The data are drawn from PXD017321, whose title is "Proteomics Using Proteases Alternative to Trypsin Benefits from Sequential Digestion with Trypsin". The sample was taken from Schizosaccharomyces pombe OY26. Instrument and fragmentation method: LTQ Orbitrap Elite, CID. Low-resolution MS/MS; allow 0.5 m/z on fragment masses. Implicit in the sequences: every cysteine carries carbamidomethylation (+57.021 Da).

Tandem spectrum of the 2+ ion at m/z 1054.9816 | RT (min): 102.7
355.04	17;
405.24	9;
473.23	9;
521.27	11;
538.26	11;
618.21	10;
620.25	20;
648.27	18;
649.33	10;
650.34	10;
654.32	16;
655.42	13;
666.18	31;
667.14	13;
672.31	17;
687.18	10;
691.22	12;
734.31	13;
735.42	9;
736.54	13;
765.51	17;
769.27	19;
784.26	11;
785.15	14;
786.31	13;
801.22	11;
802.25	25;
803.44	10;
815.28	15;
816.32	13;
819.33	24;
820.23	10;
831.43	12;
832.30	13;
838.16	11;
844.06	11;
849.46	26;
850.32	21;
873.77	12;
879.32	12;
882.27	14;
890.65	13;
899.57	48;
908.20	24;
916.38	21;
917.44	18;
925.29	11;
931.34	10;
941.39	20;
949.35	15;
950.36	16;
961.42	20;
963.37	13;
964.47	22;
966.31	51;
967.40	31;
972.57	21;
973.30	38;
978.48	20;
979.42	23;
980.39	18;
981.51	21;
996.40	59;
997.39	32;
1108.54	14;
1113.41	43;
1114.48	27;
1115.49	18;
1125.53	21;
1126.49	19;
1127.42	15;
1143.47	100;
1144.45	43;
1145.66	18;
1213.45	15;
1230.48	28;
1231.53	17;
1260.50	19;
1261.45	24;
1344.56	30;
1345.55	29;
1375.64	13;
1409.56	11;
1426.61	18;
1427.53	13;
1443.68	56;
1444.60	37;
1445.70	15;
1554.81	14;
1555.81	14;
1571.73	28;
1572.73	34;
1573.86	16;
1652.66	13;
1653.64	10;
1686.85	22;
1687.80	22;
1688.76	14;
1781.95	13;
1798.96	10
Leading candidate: INTKYNDFFSNVQDQFE (99%)
Modified residues: none; Chemical formula: C95H133N23O32; Intensity explained: 51%; Backbone bonds with an ion: 12 of 16; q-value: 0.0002; Source protein: Cytochrome c oxidase subunit 6, mitochondrial (cox6, Q9UTF6); Location: 47-63; Taxon: Schizosaccharomyces pombe; Observed mass: 2107.949 Da; Order taken from the database: I1-N2, T3-K4, Q15-E17
Peak annotations: {"538.26": "y4", "666.18": "y5", "879.32": "y7", "966.31": "y8", "1113.41": "y9", "1260.50": "y10", "1375.64": "y11", "1652.66": "y13", "941.39": "y15²⁺", "620.25": "b5", "734.31": "b6", "849.46": "b7", "996.40": "b8", "1143.47": "b9", "1230.48": "b10", "1344.56": "b11", "1443.68": "b12", "1571.73": "b13", "1686.85": "b14", "949.35": "y8-NH3", "831.43": "b7-H2O", "832.30": "b7-NH3", "978.48": "b8-H2O", "979.42": "b8-NH3", "1125.53": "b9-H2O", "1213.45": "b10-NH3", "1426.61": "b12-NH3", "667.14": "y5 M+1", "967.40": "y8 M+1", "980.39": "b8-NH3 M+1", "997.39": "b8 M+1", "1114.48": "y9 M+1", "1144.45": "b9 M+1", "1231.53": "b10 M+1", "1345.55": "b11 M+1", "1427.53": "b12-NH3 M+1", "1444.60": "b12 M+1", "1653.64": "y13 M+1", "1687.80": "b14 M+1"}